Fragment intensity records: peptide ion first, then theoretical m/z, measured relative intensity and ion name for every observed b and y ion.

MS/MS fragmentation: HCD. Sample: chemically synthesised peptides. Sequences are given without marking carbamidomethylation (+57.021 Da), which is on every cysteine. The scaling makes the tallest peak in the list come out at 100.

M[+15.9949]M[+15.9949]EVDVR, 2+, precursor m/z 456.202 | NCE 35
175.1190 34 y1
274.1874 100 y2
295.0781 18 b2
382.6840 19 y6(2+)
389.2143 49 y3
424.1207 5 b3
488.2827 90 y4
523.1891 1 b4
617.3253 95 y5
638.2160 3 b5
764.3607 10 y6

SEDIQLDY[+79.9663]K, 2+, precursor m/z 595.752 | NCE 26
147.1128 8 y1
217.0819 55 b2
332.1089 100 b3
373.6597 4 y5(2+)
390.1425 30 y2
430.2017 3 y6(2+)
445.1929 19 b4
487.7152 2 y7(2+)
505.1694 37 y3
552.2365 2 y8(2+)
573.2515 10 b5
618.2535 63 y4
686.3356 5 b6
746.3121 42 y5
801.3625 2 b7
859.3961 31 y6
974.4230 89 y7

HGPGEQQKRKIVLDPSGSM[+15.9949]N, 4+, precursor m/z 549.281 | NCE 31
133.0608 100 y1
195.0876 28 b2
280.0962 15 y2
367.1282 2 y3
420.5704 1 b11(3+)
453.5932 10 b12(3+)
478.2045 4 b5
491.2879 20 b13(3+)
529.6302 65 b14(3+)
561.9811 7 b15(3+)
573.8100 1 b10(2+)
590.9918 15 b16(3+)
608.2344 3 y6
609.9990 31 b17(3+)
630.3520 3 b11(2+)
639.0096 51 b18(3+)
679.8862 4 b12(2+)
688.0215 13 b19(3+)
736.4282 4 b13(2+)
793.9417 21 b14(2+)
885.9841 2 b16(2+)
914.4948 3 b17(2+)
958.0109 3 b18(2+)

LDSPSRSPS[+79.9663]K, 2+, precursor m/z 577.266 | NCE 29
147.1128 7 y1
229.1183 100 b2
316.1503 52 b3
419.6946 12 y7(2+)
463.2106 20 y8(2+)
743.3682 28 b7
838.3818 16 y7
925.4139 17 y8

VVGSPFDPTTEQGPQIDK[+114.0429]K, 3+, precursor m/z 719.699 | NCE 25
147.1128 3 y1
199.1441 44 b2
256.1656 11 b3
343.1976 16 b4
389.2507 25 y2
421.7402 18 y6(2+)
440.2504 1 b5
450.2509 10 y7(2+)
504.2776 15 y3
514.2802 3 y8(2+)
587.3188 2 b6
617.3617 10 y4
629.3253 4 y10(2+)
679.8492 1 y11(2+)
702.3457 10 b7
728.3755 38 y12(2+)
745.4203 2 y5
785.8890 10 y13(2+)
842.4730 21 y6
859.4232 3 y14(2+)
899.4945 38 y7
907.9496 100 y15(2+)
951.4656 8 y16(2+)
979.9763 84 y17(2+)
1001.4938 3 b10
1027.5531 8 y8
1029.5105 6 y18(2+)
1130.5364 3 b11
1156.5957 6 y9
1257.6433 4 y10
1315.6165 1 b13
1358.6910 2 y11
1455.7438 17 y12
1570.7708 3 y13

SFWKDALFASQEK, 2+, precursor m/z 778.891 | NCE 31
147.1128 15 y1
235.1077 22 b2
276.1554 12 y2
404.2140 7 y3
421.1870 15 b3
491.2460 29 y4
562.2831 29 y5
568.8010 27 y10(2+)
661.8406 54 y11(2+)
664.3090 17 b5
709.3515 49 y6
735.3461 22 b6
822.4356 27 y7
848.4301 10 b7
893.4727 34 y8
995.4985 5 b8
1008.4996 100 y9
1066.5356 10 b9
1136.5946 51 y10
1322.6740 15 y11
1410.6688 5 b12

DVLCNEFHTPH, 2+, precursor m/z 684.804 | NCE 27
156.0768 30 y1
215.1026 43 b2
253.1295 29 y2
328.1867 19 b3
354.1772 17 y3
488.2173 4 b4
491.2361 13 y4
521.2140 35 y8(2+)
577.7560 100 y9(2+)
627.2902 12 y10(2+)
638.3045 14 y5
731.3029 8 b6
767.3471 7 y6
878.3713 2 b7
881.3900 25 y7
1015.4302 10 b8
1041.4207 34 y8
1116.4779 8 b9
1154.5048 14 y9
1213.5306 2 b10

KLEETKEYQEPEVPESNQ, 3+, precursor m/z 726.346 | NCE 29
147.0764 49 y1
242.1863 5 b2
261.1194 20 y2
348.1514 11 y3
371.2289 4 b3
500.2715 4 b4
574.2467 44 y5
601.3192 5 b5
639.8143 13 b10(2+)
673.3151 2 y6
688.3406 10 b11(2+)
752.8619 53 b12(2+)
802.3961 100 b13(2+)
850.9225 3 b14(2+)
858.4567 5 b7
899.4105 1 y8
915.4438 12 b15(2+)
958.9598 4 b16(2+)
1015.9813 3 b17(2+)
1021.5201 4 b8
1149.5786 6 b9
1278.6212 16 b10
1504.7166 1 b12
1603.7850 3 b13

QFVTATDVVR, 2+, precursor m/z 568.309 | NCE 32
175.1190 12 y1
274.1874 3 y2
276.1343 14 b2
373.2558 16 y3
375.2027 10 b3
488.2827 13 y4
589.3304 37 y5
660.3675 43 y6
761.4152 100 y7
860.4836 74 y8
1007.5520 8 y9

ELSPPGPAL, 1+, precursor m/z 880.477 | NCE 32
300.1918 7 y3
357.2133 3 y4
454.2660 21 y5
551.3188 100 y6
638.3508 4 y7

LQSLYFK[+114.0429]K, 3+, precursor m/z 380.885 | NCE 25
147.1128 20 y1
242.1499 59 b2
268.6632 3 y3(2+)
329.1819 33 b3
350.1949 11 y4(2+)
389.2507 59 y2
406.7369 5 y5(2+)
442.2660 19 b4
536.3191 92 y3
605.3293 6 b5
699.3824 100 y4
812.4665 10 y5

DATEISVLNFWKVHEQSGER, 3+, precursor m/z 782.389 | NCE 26
175.1190 4 y1
187.0713 7 b2
288.1190 9 b3
417.1616 22 b4
421.6912 4 y7(2+)
530.2457 7 b5
535.2729 2 y9(2+)
576.2736 2 y5
617.2777 2 b6
628.3126 4 y10(2+)
701.8467 6 y11(2+)
705.3162 4 y6
758.8682 17 y12(2+)
815.4102 30 y13(2+)
842.3751 6 y7
864.9445 19 y14(2+)
908.4604 100 y15(2+)
941.4435 4 y8
965.0025 46 y16(2+)
1029.5238 22 y17(2+)
1069.5385 2 y9
1080.0476 13 y18(2+)